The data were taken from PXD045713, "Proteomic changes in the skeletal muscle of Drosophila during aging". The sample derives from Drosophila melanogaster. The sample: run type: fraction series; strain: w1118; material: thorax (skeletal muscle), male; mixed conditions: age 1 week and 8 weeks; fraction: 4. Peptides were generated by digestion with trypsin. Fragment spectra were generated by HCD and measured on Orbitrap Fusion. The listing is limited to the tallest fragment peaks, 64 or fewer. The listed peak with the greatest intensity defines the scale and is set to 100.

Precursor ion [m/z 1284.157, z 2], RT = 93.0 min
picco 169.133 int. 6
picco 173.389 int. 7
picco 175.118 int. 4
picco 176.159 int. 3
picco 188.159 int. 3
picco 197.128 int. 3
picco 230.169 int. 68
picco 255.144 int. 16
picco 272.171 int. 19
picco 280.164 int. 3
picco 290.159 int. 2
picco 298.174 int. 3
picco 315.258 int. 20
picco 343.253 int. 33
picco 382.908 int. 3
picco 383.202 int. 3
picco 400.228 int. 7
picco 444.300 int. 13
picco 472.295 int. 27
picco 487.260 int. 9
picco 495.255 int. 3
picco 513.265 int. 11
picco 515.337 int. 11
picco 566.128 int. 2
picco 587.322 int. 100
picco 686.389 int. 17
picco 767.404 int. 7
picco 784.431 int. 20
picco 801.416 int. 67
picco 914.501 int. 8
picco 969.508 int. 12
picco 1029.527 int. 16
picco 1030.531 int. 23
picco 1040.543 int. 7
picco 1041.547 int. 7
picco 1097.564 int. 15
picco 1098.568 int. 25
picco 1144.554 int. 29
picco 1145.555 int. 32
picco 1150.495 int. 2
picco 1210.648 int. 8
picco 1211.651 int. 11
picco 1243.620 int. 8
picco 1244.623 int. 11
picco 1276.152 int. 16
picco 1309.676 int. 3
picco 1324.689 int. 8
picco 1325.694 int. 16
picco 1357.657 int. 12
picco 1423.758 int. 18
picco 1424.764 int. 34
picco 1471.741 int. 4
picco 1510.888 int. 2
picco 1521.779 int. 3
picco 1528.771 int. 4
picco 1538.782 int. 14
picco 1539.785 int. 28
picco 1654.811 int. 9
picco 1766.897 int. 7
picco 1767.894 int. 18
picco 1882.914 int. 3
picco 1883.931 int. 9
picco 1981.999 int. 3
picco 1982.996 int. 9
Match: (tmt)-LEDVDLDDVNLGAGGAPVTSQPR
Match confidence: 99%
Molecular formula: C106[13C]4H180N29[15N]O40 | Calculated monoisotopic mass: 2566.3078 Da | Bond coverage: 18 of 22 | Source protein: DnaJ homolog subfamily C member 5 homolog (Csp, Q03751) | Organism: Drosophila melanogaster | Observed mass: 2566.299 Da | Residues the ladder does not order: G14-A16, P17-T19
Fragment annotation: PV-CO internal at 169.133, y1 at 175.118, PV internal at 197.128, intact tag at 230.169, y2-NH3 at 255.144, y2 at 272.171, PVT-H2O internal at 280.164, PVT internal at 298.174, a1 at 315.258, b1 at 343.253, y3-NH3 at 383.202, y3 at 400.228, a2 at 444.300, b2 at 472.295, y4 at 487.260, PVTSQ internal at 513.265, b3 at 587.322, b4 at 686.389, y7-NH3 at 767.404, y7 at 784.431, b5 at 801.416, b6 at 914.501, y10 at 969.508, b7 at 1029.527, y11 at 1040.543, y11 iso1 at 1041.547, y12 at 1097.564, b8 at 1144.554, b8 iso1 at 1145.555, y13 at 1210.648, y13 iso1 at 1211.651, b9 at 1243.620, b9 iso1 at 1244.623, y14 at 1324.689, b10 at 1357.657, y15 at 1423.758, y16 at 1538.782, y18 at 1766.897